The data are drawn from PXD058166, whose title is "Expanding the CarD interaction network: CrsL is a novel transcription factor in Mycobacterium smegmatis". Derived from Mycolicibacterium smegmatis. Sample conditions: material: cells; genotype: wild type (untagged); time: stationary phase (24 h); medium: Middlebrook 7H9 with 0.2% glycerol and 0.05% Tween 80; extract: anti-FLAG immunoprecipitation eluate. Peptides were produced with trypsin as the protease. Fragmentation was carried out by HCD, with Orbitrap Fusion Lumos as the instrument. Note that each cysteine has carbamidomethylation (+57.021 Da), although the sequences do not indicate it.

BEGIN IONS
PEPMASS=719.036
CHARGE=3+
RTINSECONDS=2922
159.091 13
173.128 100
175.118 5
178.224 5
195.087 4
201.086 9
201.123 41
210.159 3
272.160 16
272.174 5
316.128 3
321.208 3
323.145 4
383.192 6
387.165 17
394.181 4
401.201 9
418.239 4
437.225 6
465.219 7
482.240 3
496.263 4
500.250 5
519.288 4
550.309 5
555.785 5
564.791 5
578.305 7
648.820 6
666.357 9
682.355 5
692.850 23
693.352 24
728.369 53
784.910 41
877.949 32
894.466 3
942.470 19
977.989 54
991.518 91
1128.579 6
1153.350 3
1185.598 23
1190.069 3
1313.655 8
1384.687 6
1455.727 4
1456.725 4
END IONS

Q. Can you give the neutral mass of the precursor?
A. Taking the proton mass 1.00728 off the m/z and then multiplying by 3 gives 2154.086 Da.

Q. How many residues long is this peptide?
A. It has 20 residues.

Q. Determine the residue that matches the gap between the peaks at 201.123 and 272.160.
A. gap=71.037; residue=alanine (A); residue mass=71.037

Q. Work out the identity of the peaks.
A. 175.12 = y1 | 418.24 = y4 | 519.29 = y5 | 666.36 = y6 | 894.47 = y8 | 991.52 = y9 | 496.26 = y9++ | 1128.58 = y10 | 564.79 = y10++ | 1185.60 = y11 | 1313.66 = y12 | 1384.69 = y13 | 692.85 = y13++ | 1455.73 = y14 | 728.37 = y14++ | 784.91 = y15++ | 877.95 = y16++ | 942.47 = y17++ | 977.99 = y18++ | 201.12 = b2 | 272.16 = b3 | 401.20 = b4 | 555.79 = y10-H2O++ | 648.82 = y12-NH3++ | 383.19 = b4-H2O | 682.36 = b6-H2O | 173.13 = a2 | 195.09 = int(GH) | 201.09 = int(AE) | 316.13 = int(EW) | 323.15 = int(QGH) | 387.17 = int(AEW) | 394.18 = int(AQGH) | 500.25 = int(AEWL) | 159.09 = Imm-W | 693.35 = y13++ isotope | 1456.73 = y14 isotope

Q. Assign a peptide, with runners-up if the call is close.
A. TVAEWLAAQGHPVEFTTAAR (high)

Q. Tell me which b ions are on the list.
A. b2, b3 and b4.